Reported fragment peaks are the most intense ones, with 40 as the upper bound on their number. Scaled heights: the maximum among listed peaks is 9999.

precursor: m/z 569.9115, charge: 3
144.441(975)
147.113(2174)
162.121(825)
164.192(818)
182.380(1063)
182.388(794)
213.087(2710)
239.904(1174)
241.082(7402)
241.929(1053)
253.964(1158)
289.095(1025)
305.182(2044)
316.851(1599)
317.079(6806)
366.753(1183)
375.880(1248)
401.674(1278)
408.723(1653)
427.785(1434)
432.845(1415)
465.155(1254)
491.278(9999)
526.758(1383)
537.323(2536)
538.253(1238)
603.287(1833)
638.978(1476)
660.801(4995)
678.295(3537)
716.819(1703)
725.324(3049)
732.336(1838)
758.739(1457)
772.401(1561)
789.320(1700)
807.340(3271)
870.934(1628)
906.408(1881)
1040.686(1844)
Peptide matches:
1. EEEDGNKVEEEDGTK, probability 0.99
Elemental formula: C67H106N18O34 | Mass error: +0.5 ppm | Intensity explained: 34% | Bonds covered: 8 of 14 | Protein's organism: Mus musculus | Order taken from the database: G5-K7, E10-D12, G13-T14
Fragment assignments: 147.11: y1+ +K, 305.18: y3+ +GT, 678.30: y6+ +EED, 807.34: y7+ +E, 906.41: y8+ +V, 603.29: y11++ +GNK, 660.80: y12++ +D, 725.32: y13++ +E, 241.08: b2-H2O+

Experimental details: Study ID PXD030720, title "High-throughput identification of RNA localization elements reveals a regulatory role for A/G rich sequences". Species sampled: Mus musculus. Sample conditions: material: RNA pull-down eluate from differentiated neuronal cell lysate; extract: desthiobiotinylated RNA affinity purification. The proteins were cleaved with trypsin. Which instrument? Q Exactive HF. Charge deconvolution was applied to those fragments whose charge was readable.